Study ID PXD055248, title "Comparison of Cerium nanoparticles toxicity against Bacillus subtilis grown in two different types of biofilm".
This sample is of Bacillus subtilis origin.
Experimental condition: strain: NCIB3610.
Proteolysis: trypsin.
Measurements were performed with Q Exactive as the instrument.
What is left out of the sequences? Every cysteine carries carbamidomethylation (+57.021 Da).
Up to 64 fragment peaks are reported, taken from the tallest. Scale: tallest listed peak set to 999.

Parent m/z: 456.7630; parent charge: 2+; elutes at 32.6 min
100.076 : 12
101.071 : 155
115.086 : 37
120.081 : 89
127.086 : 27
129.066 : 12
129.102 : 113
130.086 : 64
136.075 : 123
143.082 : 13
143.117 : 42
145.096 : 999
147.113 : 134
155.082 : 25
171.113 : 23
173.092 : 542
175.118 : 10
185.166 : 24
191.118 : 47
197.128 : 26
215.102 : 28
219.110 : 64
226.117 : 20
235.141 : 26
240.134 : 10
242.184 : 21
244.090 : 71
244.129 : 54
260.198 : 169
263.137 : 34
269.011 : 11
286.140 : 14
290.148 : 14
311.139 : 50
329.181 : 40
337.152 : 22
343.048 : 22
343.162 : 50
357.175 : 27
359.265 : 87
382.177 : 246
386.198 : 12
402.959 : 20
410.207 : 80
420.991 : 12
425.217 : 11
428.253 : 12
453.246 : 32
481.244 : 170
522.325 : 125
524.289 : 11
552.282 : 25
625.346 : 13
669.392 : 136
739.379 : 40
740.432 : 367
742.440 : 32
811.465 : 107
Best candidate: TAAFYVIK [0.99]
Modified residues: none; Formula: C45H69N9O11; Monoisotopic mass: 911.5117 Da; Matched intensity: 82%; Cleavages seen: 7 of 7; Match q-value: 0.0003; Precursor neutral mass: 911.511 Da
Matched peaks: 115.086 int. AA-28 | 120.081 imm F | 129.102 y1-18 | 130.086 y1-17 | 136.075 imm Y | 143.082 int. AA | 145.096 a2 | 147.113 y1 | 155.082 b2-18 | 173.092 b2 | 191.118 int. AF-28 | 219.110 int. AF | 226.117 b3-18 | 242.184 y2-18 | 244.129 b3 | 260.198 y2 | 263.137 int. YV | 290.148 int. AAF | 311.139 int. FY | 359.265 y3 | 382.177 int. AFY | 410.207 int. FYV | 481.244 int. AFYV | 522.325 y4 | 669.392 y5 | 740.432 y6 | 811.465 y7